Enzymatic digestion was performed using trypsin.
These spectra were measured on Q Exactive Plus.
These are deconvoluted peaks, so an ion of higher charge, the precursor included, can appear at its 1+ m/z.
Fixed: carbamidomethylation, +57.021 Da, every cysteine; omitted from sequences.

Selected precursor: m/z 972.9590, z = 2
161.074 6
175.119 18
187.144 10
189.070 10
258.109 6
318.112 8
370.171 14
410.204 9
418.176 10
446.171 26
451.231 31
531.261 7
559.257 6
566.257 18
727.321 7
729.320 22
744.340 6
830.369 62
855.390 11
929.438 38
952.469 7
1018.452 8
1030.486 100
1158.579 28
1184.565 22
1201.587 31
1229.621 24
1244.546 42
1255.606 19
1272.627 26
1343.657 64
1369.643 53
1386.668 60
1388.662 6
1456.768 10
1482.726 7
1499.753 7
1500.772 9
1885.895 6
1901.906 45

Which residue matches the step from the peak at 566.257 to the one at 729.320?
The residue matching the gap of 163.063 is tyrosine (Y), residue mass 163.063.

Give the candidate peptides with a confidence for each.
* GMEGAINAK[Carbamyl]TVTYDFER [90%]

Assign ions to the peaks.
a(2) 161.074; y(1) 175.119; b(2) 189.070; int(EGA) 258.109; b(3) 318.112; a(5) 418.176; b(5) 446.171; y(3) 451.231; a(6) 531.261; b(6) 559.257; y(4) 566.257; y(5) 729.320; b(8) 744.340; y(6) 830.369; y(7) 929.438; y(8) 1030.486; y(9)-NH3 1184.565; y(9) 1201.587; y(10)-NH3 1255.606; y(10) 1272.627; y(11)-NH3 1369.643; y(11) 1386.668; y(12)-NH3 1482.726; y(12) 1499.753

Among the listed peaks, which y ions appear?
y1, y3, y4, y5, y6, y7, y8, y9, y10, y11 and y12.

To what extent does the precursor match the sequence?
From the calculated m/z, 972.9596, an error of -0.7 ppm follows.